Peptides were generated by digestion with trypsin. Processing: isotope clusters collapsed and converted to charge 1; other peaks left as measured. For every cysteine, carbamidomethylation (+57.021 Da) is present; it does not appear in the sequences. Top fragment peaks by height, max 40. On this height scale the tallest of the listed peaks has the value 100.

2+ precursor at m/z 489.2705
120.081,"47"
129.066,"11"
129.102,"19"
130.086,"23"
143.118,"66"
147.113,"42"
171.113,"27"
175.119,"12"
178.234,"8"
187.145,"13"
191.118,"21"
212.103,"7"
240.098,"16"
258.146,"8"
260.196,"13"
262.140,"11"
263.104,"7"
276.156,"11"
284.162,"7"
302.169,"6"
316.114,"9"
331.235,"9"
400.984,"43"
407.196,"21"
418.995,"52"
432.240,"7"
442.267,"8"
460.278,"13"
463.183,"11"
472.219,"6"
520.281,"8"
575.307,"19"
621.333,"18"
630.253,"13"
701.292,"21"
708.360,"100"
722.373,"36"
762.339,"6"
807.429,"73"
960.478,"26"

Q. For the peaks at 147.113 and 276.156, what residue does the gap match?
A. The separation is 129.043, consistent with glutamate (E) at residue mass 129.043.

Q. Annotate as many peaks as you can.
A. 147.113 (y1+ +K), 276.156 (y2+ +E), 407.196 (y3+ +M), 520.281 (y4+ +L), 621.333 (y5+ +T), 708.360 (y6+ +S), 807.429 (y7+ +V), 171.113 (b2+ +GL), 129.102 (y1-H2O+), 130.086 (y1-NH3+), 258.146 (y2-H2O+), 143.118 (a2+), 284.162 (internal-STL-H2O), 302.169 (internal-STL)

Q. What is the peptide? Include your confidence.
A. GLVSTLMEK (firm, 99%)

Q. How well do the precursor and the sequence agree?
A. Compared with the calculated m/z (489.2704), the error amounts to +0.1 ppm.

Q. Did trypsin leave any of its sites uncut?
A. No.

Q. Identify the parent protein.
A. Endophilin-A (SFRICE_027060, A0A2H1WMY0, Spodoptera frugiperda), residues 224 to 232; number of other genes with the same peptide: 2.